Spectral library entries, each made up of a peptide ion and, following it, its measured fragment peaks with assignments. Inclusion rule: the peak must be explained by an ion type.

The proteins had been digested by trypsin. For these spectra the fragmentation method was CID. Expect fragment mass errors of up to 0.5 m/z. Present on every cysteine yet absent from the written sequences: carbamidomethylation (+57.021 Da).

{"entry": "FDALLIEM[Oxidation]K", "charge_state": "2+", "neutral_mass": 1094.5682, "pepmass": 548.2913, "ions": [[263.1,24,"b2+"],[294.1,10,"y2+"],[334.2,35,"b3+"],[423.2,23,"y3+"],[447.2,31,"b4+"],[536.3,69,"y4+"],[537.1,22,"y4+ isotope"],[539.2,100,"p-H2O++"],[560.3,17,"b5+"],[649.3,88,"y5+"],[650.3,23,"y5+ isotope"],[655.4,8,"b6-H2O+"],[673.4,28,"b6+"],[674.3,11,"b6+ isotope"],[762.4,29,"y6+"],[763.3,16,"y6+ isotope"],[802.5,7,"b7+"],[833.5,49,"y7+"],[834.5,17,"y7+ isotope"],[948.5,8,"y8+"]]}
Match confidence: near certain, 99%